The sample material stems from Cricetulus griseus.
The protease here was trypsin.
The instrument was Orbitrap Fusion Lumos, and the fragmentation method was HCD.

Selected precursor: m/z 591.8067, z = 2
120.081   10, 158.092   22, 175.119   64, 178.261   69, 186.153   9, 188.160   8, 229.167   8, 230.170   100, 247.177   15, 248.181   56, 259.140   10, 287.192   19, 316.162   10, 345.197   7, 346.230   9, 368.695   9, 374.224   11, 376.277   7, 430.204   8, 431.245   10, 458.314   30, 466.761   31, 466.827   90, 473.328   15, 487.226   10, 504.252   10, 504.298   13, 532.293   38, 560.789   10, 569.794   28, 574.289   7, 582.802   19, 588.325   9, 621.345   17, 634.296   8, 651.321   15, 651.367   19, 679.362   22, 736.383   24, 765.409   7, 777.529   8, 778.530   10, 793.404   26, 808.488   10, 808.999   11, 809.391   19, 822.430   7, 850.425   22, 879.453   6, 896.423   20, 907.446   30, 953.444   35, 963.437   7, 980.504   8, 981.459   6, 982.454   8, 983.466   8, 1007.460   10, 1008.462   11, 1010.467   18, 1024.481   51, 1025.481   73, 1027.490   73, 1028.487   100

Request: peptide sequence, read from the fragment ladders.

The precursor has m/z 591.8067 and charge 2+, which gives a neutral mass of 1181.599 Da.

Series: y; read from: C-terminus; start: water plus a proton (19.018):
y1 175.119: +156.101 = R
y(n) 504.252: +329.133 = an unresolved gap
y(n) 651.321: +147.069 = F
y(n) 809.391: +158.070 = perhaps A + S, or G + T (order unknown)
y(n) 896.423: +87.032 = S
Gap between the last y ion and the whole peptide (MH+): 286.18 = G with the terminal +229.16

b ladder, read from the N-terminal end, beginning with a proton (1.007):
b1 287.192: +286.185 = G with the terminal +229.16
b2 374.224: +87.032 = S
b3 431.245: +57.021 = G
b4 532.293: +101.048 = T
b5 679.362: +147.069 = F
b6 736.383: +57.021 = G
b7 793.404: +57.021 = G
b8 850.425: +57.021 = G
b9 907.446: +57.021 = G
From the final b ion to the full peptide (MH+, water subtracted): 257.15 = perhaps R + T (order unknown)

Joining the ladders at b 907.446 and y 175.119: 101.05 = T

Answer: the peptide is [TMT6plex]-GSGTFGGGGTR, with calculated mass 1181.599 Da.

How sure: near certain
Explained peaks: 120.081 (Imm-F), 158.092 (y1-NH3), 175.119 (y1), 230.170 (cleaved tag), 259.140 (y2-NH3), 287.192 (b1), 316.162 (y3-NH3), 346.230 (a2), 374.224 (b2), 430.204 (y5-NH3), 431.245 (b3), 487.226 (y6-NH3), 504.252 (y6), 504.298 (a4), 532.293 (b4), 582.802 (precursor-H2O++), 634.296 (y7-NH3), 651.321 (y7), 651.367 (a5), 679.362 (b5), 736.383 (b6), 765.409 (a7), 793.404 (b7), 809.391 (y9), 822.430 (a8), 850.425 (b8), 879.453 (a9), 896.423 (y10), 907.446 (b9)